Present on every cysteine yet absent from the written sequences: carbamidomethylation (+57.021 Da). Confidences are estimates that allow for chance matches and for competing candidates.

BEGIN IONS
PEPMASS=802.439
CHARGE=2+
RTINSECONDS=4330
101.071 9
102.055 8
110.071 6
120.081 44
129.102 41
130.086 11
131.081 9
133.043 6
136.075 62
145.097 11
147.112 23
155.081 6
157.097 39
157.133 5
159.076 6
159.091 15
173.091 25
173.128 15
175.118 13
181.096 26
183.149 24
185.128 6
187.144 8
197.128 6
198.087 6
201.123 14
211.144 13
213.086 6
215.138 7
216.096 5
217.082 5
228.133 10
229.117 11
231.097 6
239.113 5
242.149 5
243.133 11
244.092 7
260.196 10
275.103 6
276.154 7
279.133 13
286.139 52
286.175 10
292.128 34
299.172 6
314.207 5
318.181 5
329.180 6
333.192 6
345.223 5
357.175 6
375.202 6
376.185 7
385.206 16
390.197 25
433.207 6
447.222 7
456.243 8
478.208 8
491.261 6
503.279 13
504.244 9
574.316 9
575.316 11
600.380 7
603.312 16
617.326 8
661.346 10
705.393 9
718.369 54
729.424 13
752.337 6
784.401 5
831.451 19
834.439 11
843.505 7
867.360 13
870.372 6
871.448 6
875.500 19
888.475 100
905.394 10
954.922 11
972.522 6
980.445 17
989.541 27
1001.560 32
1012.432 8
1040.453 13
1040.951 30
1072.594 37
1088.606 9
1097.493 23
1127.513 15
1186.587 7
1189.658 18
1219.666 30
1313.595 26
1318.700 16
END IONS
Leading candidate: GVEVFAIGIGSALNEK, 99%
Mods: none
Elemental formula: C72H118N18O23
Share of listed intensity explained: 45%
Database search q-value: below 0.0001
From protein: Uncharacterized protein LOC116307005 (LOC116307005, A0A6P8J4T9)
Protein positions: 508-523
Matched peaks:
m/z 102.06: E immonium
m/z 120.08: F immonium
m/z 129.10: a2
m/z 130.09: y1-NH3
m/z 147.11: y1
m/z 157.10: b2
m/z 198.09: int GSA-H2O
m/z 216.10: int GSA
m/z 228.13: int GIG
m/z 242.15: int AIG
m/z 276.15: y2
m/z 286.14: b3
m/z 299.17: int ALN
m/z 318.18: int VFA
m/z 329.18: int IGSA
m/z 357.18: int LNE
m/z 376.19: int EVF
m/z 385.21: b4
m/z 390.20: y3
m/z 447.22: int EVFA
m/z 503.28: y4
m/z 574.32: y5
m/z 575.32: a6
m/z 603.31: b6
m/z 661.35: y6
m/z 718.37: y7
m/z 831.45: y8
m/z 871.45: y9-NH3
m/z 888.48: y9
m/z 1001.56: y10
m/z 1072.59: y11
m/z 1219.67: y12

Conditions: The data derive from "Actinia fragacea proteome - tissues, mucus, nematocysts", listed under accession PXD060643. The sample analysed here came from Actinia fragacea. Experimental condition: material: nematocysts; extract: SDT buffer protein extract, trypsin digest. Protease: trypsin. The instrument used was Q Exactive HF.